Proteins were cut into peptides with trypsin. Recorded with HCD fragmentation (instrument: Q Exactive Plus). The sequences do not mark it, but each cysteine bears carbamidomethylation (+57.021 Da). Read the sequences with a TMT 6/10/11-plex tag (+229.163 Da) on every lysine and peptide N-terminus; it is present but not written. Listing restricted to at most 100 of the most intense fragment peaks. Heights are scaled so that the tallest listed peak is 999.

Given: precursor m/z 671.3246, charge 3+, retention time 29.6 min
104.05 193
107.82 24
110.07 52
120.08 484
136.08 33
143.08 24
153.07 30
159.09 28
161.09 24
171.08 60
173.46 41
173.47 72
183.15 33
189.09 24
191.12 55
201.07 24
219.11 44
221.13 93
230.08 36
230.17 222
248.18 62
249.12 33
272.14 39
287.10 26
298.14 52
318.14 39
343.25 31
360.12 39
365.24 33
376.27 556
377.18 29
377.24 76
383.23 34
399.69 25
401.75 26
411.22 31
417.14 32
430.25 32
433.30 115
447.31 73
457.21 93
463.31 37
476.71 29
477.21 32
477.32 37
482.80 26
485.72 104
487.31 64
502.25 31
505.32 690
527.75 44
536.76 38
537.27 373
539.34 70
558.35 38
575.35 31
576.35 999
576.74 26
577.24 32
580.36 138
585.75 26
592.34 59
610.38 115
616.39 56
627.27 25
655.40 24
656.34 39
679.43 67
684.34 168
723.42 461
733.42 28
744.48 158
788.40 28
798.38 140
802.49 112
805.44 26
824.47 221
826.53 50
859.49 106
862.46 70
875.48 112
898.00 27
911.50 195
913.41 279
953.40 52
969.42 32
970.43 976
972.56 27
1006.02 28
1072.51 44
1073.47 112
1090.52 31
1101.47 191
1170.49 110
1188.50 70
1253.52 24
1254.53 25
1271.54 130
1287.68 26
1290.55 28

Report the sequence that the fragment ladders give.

Precursor m/z 671.3246, charge 3+, neutral mass 2010.952 Da.

We read the y series from the C-terminus, starting from water plus a proton (19.018):
y1 376.27: +357.25 = K(+229.16)
y2 505.32: +129.05 = E
y3 576.35: +71.03 = A
y4 723.42: +147.07 = F
y5 824.47: +101.05 = T
y6 911.50: +87.03 = S
Difference between MH+ and the last y ion: 1100.46 = unidentified residues

b series, N-terminal end first, starting from the mass of a proton (1.007):
b1 377.24: +376.23 = F with the terminal +229.16
b2 537.27: +160.03 = C(+57.02)
b3 684.34: +147.07 = F
b4 798.38: +114.04 = N
b5 913.41: +115.03 = tentatively D
b6 970.43: +57.02 = G
b7 1101.47: +131.04 = M
b8 1188.50: +87.03 = S

Putting the steps together: FCFN(115.03 Da)GMSTFAEK. This is not a full sequence.

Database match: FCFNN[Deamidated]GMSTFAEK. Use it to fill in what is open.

Gap 115.03 -> N[Deamidated] (115.027)
Total: 2010.959 Da calculated, 2010.952 Da from the precursor.

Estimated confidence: almost certain, 99%
Fragment assignments:
y1 376.27
y2 505.32
y3 576.35
y4 723.42
y5 824.47
y6 911.50
b1 377.24
b2 537.27
b3 684.34
b4 798.38
b5 913.41
b6 970.43
b7 1101.47
b8 1188.50
y2-18 487.31
y3-18 558.35
b6-17 953.40
b8-18 1170.49
b9-18 1271.54
a3 656.34
a7 1073.47
int(ST-28) 161.09
int(ST-18) 171.08
int(ST) 189.09
int(FA-28) 191.12
int(FA) 219.11
int(TF-28) 221.13
int(NN[Deamidated]) 230.08
int(TF) 249.12
int(NN[Deamidated]G) 287.10
Imm-M 104.05
Imm-F 120.08
tag ion 230.17